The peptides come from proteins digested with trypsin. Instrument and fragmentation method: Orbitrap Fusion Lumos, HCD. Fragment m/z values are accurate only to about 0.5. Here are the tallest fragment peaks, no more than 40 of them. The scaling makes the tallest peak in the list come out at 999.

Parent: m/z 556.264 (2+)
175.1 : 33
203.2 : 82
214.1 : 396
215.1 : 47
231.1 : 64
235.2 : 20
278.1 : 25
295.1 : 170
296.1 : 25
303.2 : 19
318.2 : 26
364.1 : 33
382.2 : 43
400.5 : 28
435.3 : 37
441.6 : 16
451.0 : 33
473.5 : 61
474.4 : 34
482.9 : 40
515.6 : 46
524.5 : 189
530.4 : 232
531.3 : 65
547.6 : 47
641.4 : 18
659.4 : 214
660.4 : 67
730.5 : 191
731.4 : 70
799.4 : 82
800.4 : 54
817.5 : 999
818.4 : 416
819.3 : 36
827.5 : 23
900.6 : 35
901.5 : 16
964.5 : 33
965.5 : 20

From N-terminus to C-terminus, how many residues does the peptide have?
10 residues long.

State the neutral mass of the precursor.
By the relation M = (m/z − 1.00728) × 2, M is 1110.513 Da.

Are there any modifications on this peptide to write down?
Yes. Mods: oxidation on M2.

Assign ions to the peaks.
[(175.1, "y1 +R"), (303.2, "y2 +Q"), (530.4, "y5 +GGL"), (659.4, "y6 +E"), (730.5, "y7 +A"), (817.5, "y8 +S"), (964.5, "y9 +M[Oxidation]"), (482.9, "y9^2+"), (295.1, "b2 +FM[Oxidation]"), (382.2, "b3 +S"), (641.4, "y6-H2O"), (799.4, "y8-H2O"), (364.1, "b3-H2O"), (435.3, "b4-H2O"), (531.3, "y5 isotope"), (660.4, "y6 isotope"), (731.4, "y7 isotope"), (818.4, "y8 isotope"), (965.5, "y9 isotope")]

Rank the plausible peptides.
FM[Oxidation]SAEGGLQR (0.99)

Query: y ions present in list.
y1, y2, y5, y6, y7, y8 and y9.